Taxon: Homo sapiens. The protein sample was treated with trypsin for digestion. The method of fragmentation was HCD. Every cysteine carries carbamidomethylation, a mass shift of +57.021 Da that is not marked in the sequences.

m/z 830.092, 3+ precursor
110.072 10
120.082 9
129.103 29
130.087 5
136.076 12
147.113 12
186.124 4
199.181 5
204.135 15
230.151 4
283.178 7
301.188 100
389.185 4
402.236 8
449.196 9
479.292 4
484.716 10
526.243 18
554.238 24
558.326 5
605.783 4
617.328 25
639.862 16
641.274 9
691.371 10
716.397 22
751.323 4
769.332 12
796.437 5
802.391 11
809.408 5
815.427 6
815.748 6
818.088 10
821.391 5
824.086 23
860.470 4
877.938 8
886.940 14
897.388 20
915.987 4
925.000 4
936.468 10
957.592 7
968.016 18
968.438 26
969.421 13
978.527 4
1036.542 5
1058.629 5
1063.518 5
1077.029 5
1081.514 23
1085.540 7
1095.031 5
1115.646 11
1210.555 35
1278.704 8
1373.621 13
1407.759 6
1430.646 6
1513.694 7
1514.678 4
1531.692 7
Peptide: (-17.03)-QGTFHSQQALEYGTKLVGGTTPGK
How sure: 99%
Not ruled out: none close
Molecular formula: C110H170N30O36
Calculated mass: 2487.2394 Da
Explained intensity: 88%
Backbone bonds with an ion: 17 of 23
Protein match: Succinate--CoA ligase [ADP/GDP-forming] subunit alpha, mitochondrial (SUCLG1, P53597)
Residues: 67-90
Order taken from the database: Q1-F4, K15-L16, G18-T20
Fragment assignments:
* 301.19 = y3
* 1210.56 = b11
* 129.10 = y1-18
* 968.44 = b9
* 617.33 = y7
* 554.24 = b5
* 1081.51 = b10
* 824.09 = parent-18(3+)
* 716.40 = y8
* 897.39 = b8
* 968.02 = y19(2+)
* 526.24 = a5
* 639.86 = y13(2+)
* 204.14 = y2
* 886.94 = b16(2+)
* 1373.62 = b12
* 769.33 = b7
* 147.11 = y1
* 136.08 = immonium Y
* 1115.65 = y12
* 936.47 = b17(2+)
* 484.72 = b9(2+)
* 110.07 = immonium H
* 449.20 = b8(2+)
* 641.27 = b6
* 120.08 = immonium F
* 877.94 = b16-18(2+)
* 1278.70 = y13
* 402.24 = y4
* 283.18 = y3-18
* 957.59 = y10
* 1531.69 = b14
* 1513.69 = b14-18
* 1085.54 = b21-18(2+)
* 1407.76 = y14
* 1430.65 = b13
* 1036.54 = y20(2+)
* 558.33 = y12(2+)
* 821.39 = b15-18(2+)
* 130.09 = y1-17
* 1058.63 = y11
* 796.44 = y16(2+)
* 230.15 = internal TK
* 751.32 = b7-18
* 479.29 = y10(2+)
* 1514.68 = b14-17
* 605.78 = b11(2+)
* 860.47 = y17(2+)
* 186.12 = y2-18
* 915.99 = y18-17(2+)